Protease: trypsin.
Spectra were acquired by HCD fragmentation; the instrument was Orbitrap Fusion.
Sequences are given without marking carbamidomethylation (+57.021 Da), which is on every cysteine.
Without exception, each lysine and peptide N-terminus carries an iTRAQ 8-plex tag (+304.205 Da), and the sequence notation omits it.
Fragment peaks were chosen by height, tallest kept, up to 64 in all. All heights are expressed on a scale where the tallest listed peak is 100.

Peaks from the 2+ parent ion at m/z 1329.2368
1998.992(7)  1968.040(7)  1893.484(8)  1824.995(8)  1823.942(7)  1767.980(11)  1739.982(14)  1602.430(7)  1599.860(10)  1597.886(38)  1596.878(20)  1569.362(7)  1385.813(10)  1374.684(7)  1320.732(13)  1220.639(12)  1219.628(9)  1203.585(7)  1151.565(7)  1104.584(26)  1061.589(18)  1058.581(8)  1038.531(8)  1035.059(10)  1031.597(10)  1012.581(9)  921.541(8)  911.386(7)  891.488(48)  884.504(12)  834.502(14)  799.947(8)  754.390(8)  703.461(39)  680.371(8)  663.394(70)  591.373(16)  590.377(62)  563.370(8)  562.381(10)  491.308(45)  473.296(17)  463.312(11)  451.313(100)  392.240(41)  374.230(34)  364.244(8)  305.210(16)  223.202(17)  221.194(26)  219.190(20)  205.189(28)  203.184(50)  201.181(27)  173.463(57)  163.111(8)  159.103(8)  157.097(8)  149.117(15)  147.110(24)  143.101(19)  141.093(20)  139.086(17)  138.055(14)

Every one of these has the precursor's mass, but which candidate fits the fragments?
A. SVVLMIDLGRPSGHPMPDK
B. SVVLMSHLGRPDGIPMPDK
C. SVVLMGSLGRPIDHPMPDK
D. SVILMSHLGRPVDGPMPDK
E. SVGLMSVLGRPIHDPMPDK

Candidate B. Matches among the b and y ions: 9 for A, 14 for B, 9 for C, 5 for D and 5 for E.

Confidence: 99%
Fragment matches: 451.313 is y1 | 663.394 is y3 | 590.377 is b3 | 891.488 is y5 | 491.308 is b2 | 392.240 is b1 | 703.461 is b4 | 1597.886 is b12 M+1 | 1596.878 is b12 | 1061.589 is y7 | 473.296 is b2-H2O | 305.210 is cleaved tag | 834.502 is b5 | 1320.732 is p-NH3^2 | 463.312 is a2 | 1599.860 is y12 | 562.381 is a3 | 364.244 is a1 | 921.541 is b6 | 1058.581 is b7 | 1823.942 is y14